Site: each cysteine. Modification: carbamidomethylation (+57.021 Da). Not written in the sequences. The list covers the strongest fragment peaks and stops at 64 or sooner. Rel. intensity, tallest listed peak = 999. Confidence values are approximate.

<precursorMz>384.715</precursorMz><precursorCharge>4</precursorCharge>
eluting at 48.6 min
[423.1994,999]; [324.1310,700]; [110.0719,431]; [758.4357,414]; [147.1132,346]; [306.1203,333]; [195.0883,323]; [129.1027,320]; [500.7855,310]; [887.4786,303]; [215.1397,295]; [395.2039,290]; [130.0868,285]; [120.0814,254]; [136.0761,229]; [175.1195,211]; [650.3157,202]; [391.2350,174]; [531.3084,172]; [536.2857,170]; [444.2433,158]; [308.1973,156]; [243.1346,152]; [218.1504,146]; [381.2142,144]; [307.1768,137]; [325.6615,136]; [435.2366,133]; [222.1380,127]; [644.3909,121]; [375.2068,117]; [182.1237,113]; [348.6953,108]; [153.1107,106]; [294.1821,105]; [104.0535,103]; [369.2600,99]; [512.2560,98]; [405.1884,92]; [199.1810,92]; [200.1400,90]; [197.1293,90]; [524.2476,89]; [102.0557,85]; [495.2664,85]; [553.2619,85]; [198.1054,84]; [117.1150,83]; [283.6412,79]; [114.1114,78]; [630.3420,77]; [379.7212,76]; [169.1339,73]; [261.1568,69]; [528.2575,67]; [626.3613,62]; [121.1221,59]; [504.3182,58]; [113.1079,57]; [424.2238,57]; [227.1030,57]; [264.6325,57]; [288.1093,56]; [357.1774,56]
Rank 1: HGEVILENIRPMK (prob. 0.99)
Explained intensity: 62% | Cleavages seen: 10 of 12 | From protein: Nesprin-2 (SYNE2, Q8WXH0) | Residues: 3929-3941 | Taxon: Homo sapiens
Peak labels:
mz,ion
102.0557,immonium E
104.0535,immonium M
110.0719,immonium H
129.1027,y1-H2O
130.0868,y1-NH3
147.1132,y1
195.0883,b2
215.1397,int(LE-CO)
243.1346,int(LE)
306.1203,b3-H2O
324.1310,b3
357.1774,int(LEN)
375.2068,y3
379.7212,y6(2+)
395.2039,a4
405.1884,b4-H2O
423.1994,b4
435.2366,y7-H2O(2+)
444.2433,y7(2+)
500.7855,y8(2+)
531.3084,y4
536.2857,b5
644.3909,y5
758.4357,y6
887.4786,y7

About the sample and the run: organism=Homo sapiens. Enzyme: trypsin. Method used for fragmentation: HCD.